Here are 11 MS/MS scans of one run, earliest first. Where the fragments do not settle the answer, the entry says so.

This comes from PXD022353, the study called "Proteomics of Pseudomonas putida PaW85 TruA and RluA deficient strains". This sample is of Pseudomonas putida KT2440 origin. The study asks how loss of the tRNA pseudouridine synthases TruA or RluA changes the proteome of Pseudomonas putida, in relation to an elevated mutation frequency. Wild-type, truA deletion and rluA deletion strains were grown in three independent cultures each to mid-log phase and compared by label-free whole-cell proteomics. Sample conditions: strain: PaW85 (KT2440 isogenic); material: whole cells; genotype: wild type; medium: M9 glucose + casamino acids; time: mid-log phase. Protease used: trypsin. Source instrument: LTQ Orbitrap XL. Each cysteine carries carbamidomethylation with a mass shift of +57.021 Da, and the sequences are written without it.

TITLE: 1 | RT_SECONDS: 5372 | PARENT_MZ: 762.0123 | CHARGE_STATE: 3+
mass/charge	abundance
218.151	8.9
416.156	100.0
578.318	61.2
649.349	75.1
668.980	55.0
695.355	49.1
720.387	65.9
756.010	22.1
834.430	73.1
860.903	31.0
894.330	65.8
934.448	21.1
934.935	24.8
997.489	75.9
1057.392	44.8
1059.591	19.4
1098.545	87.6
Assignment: YDHFDTDYKTYNAAGTTTAK picked at isotope +1 - near certain, 99%
Theoretical neutral mass: 2282.0128 Da | Bond coverage: 12 of 19
Marked peaks: 218.151 y2 | 416.156 b3 | 578.318 y6 | 649.349 y7 | 668.980 y18+++ | 695.355 y13++ | 720.387 y8 | 756.010 prec-NH3+++ | 834.430 y9 | 860.903 y16++ | 894.330 b7 | 934.448 y17++ | 997.489 y10 | 1057.392 b8 | 1098.545 y11

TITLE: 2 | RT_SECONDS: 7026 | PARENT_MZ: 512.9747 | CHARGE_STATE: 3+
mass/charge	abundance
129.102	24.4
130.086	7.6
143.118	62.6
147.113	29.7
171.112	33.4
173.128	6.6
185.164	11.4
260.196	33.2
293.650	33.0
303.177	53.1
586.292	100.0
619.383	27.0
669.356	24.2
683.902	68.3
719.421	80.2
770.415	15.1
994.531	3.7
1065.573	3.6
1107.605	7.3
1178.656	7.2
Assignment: VAEVRPQVN(+0.98)GIILK - very likely, 85% / VAEVRPQ(+0.98)VNGIILK - long shot, 5%
The fragments leave the site open.
Theoretical neutral mass: 1535.9035 Da | Bond coverage: 6 of 13
Marked peaks (best match): 129.102 y1-H2O | 130.086 y1-NH3 | 143.118 a2 | 147.113 y1 | 171.112 b2 | 260.196 y2 | 619.383 y11++ | 683.902 y12++ | 719.421 y13++ | 994.531 b9

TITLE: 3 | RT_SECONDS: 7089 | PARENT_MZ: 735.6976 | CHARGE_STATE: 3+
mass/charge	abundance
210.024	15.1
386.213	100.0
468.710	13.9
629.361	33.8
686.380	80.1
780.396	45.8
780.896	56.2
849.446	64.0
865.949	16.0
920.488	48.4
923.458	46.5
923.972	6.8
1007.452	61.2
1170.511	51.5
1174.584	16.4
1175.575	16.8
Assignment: RYSADAGTGGAYLAYGPGQISK picked at isotope +2 - very likely, 90%
Theoretical neutral mass: 2202.0705 Da | Bond coverage: 7 of 21
Marked peaks: 468.710 b10++ | 629.361 y6 | 686.380 y7 | 849.446 y8 | 920.488 y9 | 1007.452 b11 | 1170.511 b12

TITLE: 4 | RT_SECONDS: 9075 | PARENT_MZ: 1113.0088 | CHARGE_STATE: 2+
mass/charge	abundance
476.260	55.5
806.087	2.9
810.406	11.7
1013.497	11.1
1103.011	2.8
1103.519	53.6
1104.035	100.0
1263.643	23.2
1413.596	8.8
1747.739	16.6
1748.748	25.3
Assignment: ERIAQPDCANGCLFDGFPR picked at isotope +2 - toss-up, 60%
Marked peaks: 476.260 y4 | 810.406 b7 | 1103.011 prec-H2O++ | 1103.519 prec-H2O++ iso1 | 1413.596 y12 | 1747.739 b15 | 1748.748 b15 iso1

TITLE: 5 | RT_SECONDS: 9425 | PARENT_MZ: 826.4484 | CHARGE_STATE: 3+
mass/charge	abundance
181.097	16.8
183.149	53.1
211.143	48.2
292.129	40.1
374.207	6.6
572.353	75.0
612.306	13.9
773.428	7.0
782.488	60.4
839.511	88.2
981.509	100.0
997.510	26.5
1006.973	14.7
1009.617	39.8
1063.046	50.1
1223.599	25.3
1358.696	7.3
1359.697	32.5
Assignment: LVGYAHAGVEPELMGLGPIPATRK picked at isotope +1 - very likely, 90%
Theoretical neutral mass: 2475.3308 Da | Bond coverage: 6 of 23
Marked peaks: 183.149 internal PI-CO | 211.143 internal PI | 292.129 internal GYA | 572.353 y5 | 612.306 b12++ | 782.488 y7 | 839.511 y8 | 997.510 b10 | 1009.617 y10 | 1223.599 b12

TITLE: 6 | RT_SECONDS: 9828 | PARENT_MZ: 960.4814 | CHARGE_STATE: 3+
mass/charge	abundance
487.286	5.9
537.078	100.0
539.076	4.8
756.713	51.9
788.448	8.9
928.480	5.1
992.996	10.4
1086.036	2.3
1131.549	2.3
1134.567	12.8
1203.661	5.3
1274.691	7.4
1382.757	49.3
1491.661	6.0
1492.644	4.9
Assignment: SYYLDRGYINMDIASTQVSITPDKK picked at isotope +1 - very likely, 90%
Theoretical neutral mass: 2877.4219 Da | Bond coverage: 6 of 24
Marked peaks: 487.286 y4 | 788.448 y7 | 1131.549 b9 | 1203.661 y11 | 1274.691 y12 | 1491.661 b12

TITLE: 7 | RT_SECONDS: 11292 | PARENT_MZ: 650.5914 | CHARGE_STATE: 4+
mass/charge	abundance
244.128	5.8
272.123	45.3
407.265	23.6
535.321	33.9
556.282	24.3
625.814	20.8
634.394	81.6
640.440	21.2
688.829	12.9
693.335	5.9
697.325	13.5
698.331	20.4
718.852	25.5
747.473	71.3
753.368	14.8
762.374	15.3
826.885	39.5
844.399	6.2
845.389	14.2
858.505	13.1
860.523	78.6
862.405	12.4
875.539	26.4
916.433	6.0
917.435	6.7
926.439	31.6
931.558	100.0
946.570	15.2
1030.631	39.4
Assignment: NLRGDHKDGLGSWSEAQLVQFLK picked at isotope +1 - near certain, 99%
Theoretical neutral mass: 2597.3350 Da | Bond coverage: 11 of 22
Marked peaks: 244.128 internal KD | 407.265 y3 | 535.321 y4 | 556.282 b5 | 625.814 b12++ | 634.394 y5 | 693.335 b6 | 718.852 b13++ | 747.473 y6 | 753.368 b14-H2O++ | 762.374 b14++ | 826.885 b15++ | 858.505 y7-NH3 | 862.405 b16++ | 875.539 y7 | 917.435 b17-H2O++ | 926.439 b17++ | 946.570 y8

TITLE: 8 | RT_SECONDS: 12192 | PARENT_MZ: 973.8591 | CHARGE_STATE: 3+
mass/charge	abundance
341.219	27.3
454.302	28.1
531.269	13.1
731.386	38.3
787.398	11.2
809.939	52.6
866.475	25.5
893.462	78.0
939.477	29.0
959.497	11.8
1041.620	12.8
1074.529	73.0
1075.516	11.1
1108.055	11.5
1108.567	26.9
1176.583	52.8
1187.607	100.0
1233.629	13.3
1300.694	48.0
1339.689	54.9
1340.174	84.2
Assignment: LGGIIIHSLHPDDLHLLDEVTVGMPAR picked at isotope +1 - very likely, 90%
Theoretical neutral mass: 2917.5484 Da | Bond coverage: 11 of 26
Marked peaks: 341.219 b4 | 454.302 b5 | 531.269 y5 | 731.386 y7 | 809.939 b15++ | 866.475 b16++ | 939.477 y17++ | 959.497 y9 | 1041.620 b10 | 1074.529 y10 | 1108.055 y20++ | 1176.583 y21++ | 1187.607 y11 | 1300.694 y12

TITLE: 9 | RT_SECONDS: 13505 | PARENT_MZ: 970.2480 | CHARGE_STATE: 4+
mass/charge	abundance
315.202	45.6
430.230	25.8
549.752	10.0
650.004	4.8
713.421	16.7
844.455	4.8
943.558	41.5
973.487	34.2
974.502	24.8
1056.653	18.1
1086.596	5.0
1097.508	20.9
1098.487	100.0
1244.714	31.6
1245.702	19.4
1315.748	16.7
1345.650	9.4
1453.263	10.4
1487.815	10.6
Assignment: TLIEQCDIPVFHDDQHGTAIVTAAGMINALEIAGKK picked at isotope +1 - toss-up, 60%
Marked peaks: 315.202 y3-NH3 | 943.558 y9 | 1056.653 y10 | 1244.714 y12 | 1315.748 y13 | 1345.650 b25++ | 1487.815 y15

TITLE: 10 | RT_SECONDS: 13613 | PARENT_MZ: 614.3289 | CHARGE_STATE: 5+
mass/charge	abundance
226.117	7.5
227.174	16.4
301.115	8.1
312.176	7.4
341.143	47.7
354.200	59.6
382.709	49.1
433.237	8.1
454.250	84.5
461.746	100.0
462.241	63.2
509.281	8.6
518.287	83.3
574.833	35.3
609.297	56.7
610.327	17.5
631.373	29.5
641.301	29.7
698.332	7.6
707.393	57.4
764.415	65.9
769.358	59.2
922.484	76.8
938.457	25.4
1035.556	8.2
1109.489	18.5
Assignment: GAPTGQWAPQDLLAGQDVLLLGTGPGVAAHR picked at isotope +1 - very likely, 90%
Theoretical neutral mass: 3065.6047 Da | Bond coverage: 13 of 30
Marked peaks: 226.117 b3 | 227.174 internal LL | 301.115 internal GQD | 312.176 y2 | 341.143 internal PQD | 354.200 y7++ | 382.709 y8++ | 433.237 y9++ | 454.250 y4 | 461.746 y10++ | 509.281 y11-H2O++ | 518.287 y11++ | 574.833 y12++ | 631.373 y13++ | 641.301 internal PTGQWA | 698.332 b7 | 707.393 y7 | 764.415 y8 | 769.358 b8 | 922.484 y10 | 1035.556 y11 | 1109.489 b11

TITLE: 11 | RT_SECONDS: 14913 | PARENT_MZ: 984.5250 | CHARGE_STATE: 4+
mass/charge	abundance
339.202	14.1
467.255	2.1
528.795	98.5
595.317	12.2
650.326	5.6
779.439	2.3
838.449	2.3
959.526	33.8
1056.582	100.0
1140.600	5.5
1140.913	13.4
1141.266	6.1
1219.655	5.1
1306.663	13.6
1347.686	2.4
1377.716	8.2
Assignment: ALPIQQQPTYPDAAHLLKVEQTLASYPPLVFAGEAR picked at isotope +2 - toss-up, 40% / ALPIQQQPTYPDAAHLLKVEQ(+0.98)TLASYPPLVFAGEAR picked at isotope +1 - long shot, 15%
The 1 Da shift has two readings: isotope or deamidation.
Marked peaks (best match): 339.202 internal PIQ | 528.795 y10++ | 595.317 internal PIQQQ | 650.326 y6 | 779.439 b7 | 959.526 y9 | 1056.582 y10 | 1140.600 b10 | 1219.655 y11 | 1306.663 y12 | 1377.716 y13